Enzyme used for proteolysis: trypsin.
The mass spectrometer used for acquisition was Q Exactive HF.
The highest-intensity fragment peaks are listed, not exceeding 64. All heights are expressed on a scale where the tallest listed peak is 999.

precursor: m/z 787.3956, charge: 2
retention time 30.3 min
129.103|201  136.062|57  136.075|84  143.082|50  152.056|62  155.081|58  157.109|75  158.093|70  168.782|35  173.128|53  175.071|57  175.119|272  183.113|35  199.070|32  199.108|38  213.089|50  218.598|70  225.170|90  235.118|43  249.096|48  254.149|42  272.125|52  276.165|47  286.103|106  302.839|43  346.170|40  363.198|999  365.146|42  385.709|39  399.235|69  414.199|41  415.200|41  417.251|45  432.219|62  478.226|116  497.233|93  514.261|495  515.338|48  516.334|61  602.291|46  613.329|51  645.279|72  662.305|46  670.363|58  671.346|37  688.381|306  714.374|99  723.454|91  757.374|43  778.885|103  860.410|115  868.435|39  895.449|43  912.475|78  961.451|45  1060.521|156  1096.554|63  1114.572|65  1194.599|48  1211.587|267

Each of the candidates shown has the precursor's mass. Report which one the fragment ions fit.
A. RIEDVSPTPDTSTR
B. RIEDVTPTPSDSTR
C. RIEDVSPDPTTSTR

Result: B, RIEDVTPTPSDSTR.

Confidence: 0.99
Explained peaks:
y1-H2O 157.109
y1-NH3 158.093
y1 175.119
int. TP 199.108
y2 276.165
y3-NH3 346.170
y3 363.198
b3 399.235
y4 478.226
b4-NH3 497.233
b4 514.261
b5 613.329
y6-NH3 645.279
y6 662.305
b6 714.374
precursor-NH3 2+ 778.885
y8 860.410
b8-NH3 895.449
b8 912.475
y9 961.451
y10 1060.521
b10 1096.554
b11 1211.587